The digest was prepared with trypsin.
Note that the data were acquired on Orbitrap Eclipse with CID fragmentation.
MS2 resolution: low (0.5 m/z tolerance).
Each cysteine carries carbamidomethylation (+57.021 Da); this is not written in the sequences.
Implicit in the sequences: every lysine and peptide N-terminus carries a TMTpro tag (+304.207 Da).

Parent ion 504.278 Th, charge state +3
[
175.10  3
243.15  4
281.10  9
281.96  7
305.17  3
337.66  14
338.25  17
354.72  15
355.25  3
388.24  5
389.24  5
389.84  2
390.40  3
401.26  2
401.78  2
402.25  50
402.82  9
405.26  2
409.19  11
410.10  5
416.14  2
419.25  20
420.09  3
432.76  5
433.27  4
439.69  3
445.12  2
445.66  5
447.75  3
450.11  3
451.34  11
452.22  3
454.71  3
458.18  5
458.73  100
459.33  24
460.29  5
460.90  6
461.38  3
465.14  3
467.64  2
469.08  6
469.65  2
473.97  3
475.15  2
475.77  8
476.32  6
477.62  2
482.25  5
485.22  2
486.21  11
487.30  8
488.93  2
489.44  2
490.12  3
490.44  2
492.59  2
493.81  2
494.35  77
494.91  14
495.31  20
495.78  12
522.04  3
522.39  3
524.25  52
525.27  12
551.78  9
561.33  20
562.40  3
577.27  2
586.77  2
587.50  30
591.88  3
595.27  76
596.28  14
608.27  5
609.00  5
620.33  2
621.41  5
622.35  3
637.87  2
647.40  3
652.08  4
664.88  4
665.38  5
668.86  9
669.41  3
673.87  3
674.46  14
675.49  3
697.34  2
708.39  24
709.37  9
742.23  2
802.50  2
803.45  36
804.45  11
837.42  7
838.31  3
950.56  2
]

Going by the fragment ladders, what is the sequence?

For the precursor at m/z 504.278 in charge state 3+, the neutral mass is 1509.812 Da.

y series, C-terminal end first, starting from the mass of water plus a proton (19.018):
y1 175.10: +156.08 = R
y2 338.25: +163.15 = Y
y3 409.19: +70.94 = A
y4 524.25: +115.06 = D
y5 595.27: +71.02 = A
y6 708.39: +113.12 = L/I
y7 837.42: +129.03 = E
y8 950.56: +113.14 = L/I
Intact peptide (MH+) less the final y ion: 560.26 = maybe Q + Q, after taking off the terminal +304.21

b ions read from the N-terminal end; the starting point is a proton (1.007):
b1 433.27: +432.26 = Q with the terminal +304.21
b? 561.33: +128.06 = a gap (could be Q, or A + G, in either order)
b? 674.46: +113.13 = L/I
b? 803.45: +128.99 = E

Sequence with mass gaps: Q[128.06]LELADAYR. L is written for L/I.

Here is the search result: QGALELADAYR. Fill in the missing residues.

128.06 Da is GA, whose residues add up to 128.059.
The whole peptide comes to 1509.811 Da, against 1509.812 measured.

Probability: 99%
Assigned peaks:
  175.10 y1
  338.25 y2
  409.19 y3
  524.25 y4
  595.27 y5
  708.39 y6
  354.72 y6++
  837.42 y7
  419.25 y7++
  950.56 y8
  475.77 y8++
  433.27 b1
  561.33 b3
  674.46 b4
  337.66 b4++
  803.45 b5
  402.25 b5++
  458.73 b6++
  494.35 b7++
  551.78 b8++
  587.50 b9++
  668.86 b10++
  405.26 a1
  525.27 y4 M+1
  562.40 b3 M+1
  596.28 y5 M+1
  675.49 b4 M+1
  709.37 y6 M+1
  804.45 b5 M+1
  838.31 y7 M+1